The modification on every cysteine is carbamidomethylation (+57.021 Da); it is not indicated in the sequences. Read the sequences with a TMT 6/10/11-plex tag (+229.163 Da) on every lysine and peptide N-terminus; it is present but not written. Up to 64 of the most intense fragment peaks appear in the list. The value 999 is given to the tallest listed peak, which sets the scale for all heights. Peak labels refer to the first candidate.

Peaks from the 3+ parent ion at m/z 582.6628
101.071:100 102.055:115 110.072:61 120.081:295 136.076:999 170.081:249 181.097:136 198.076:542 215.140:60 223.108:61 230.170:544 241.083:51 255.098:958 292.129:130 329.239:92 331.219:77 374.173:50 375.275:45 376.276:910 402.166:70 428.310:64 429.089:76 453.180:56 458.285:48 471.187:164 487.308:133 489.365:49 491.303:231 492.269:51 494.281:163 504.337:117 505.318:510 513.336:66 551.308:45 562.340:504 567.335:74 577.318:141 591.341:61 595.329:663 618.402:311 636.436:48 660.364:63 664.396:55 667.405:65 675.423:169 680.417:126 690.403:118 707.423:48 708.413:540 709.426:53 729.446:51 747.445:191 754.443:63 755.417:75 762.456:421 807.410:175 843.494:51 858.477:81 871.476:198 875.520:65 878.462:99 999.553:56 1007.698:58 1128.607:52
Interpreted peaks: 101.07 (immonium Q), 102.06 (immonium E), 136.08 (immonium Y), 215.14 (int(TI)), 230.17 (intact tag), 292.13 (int(YQ)), 331.22 (b(1)), 376.28 (y(1)), 487.31 (y(2)-H2O), 494.28 (b(2)), 505.32 (y(2)), 567.34 (a(3)), 577.32 (b(3)-H2O), 595.33 (b(3)), 618.40 (y(3)), 680.42 (a(4)), 690.40 (b(4)-H2O), 708.41 (b(4)), 747.45 (y(4)), 858.48 (y(5)-NH3), 871.48 (b(5))
Rank 1: TYTIYQELEK - 99%
Formula: C75[13C]8H130N14[15N]2O24; Calculated mass: 1744.9653 Da; Protein match: Tyrosine--tRNA ligase, cytoplasmic (Yars1, Q4KM49); Location: 288-297; Taxon: Rattus norvegicus; Residues the ladder does not order: none

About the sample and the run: Sample organism: Rattus norvegicus. The sample: strain: INS-1E; material: cell lysate; medium: Krebs-Ringer bicarbonate HEPES buffer; multiplexed conditions: high glucose 16.7 mM and low glucose 2.5 mM at 5, 30 and 60 min. Digest: trypsin. The mass spectrometer was LTQ Orbitrap Elite.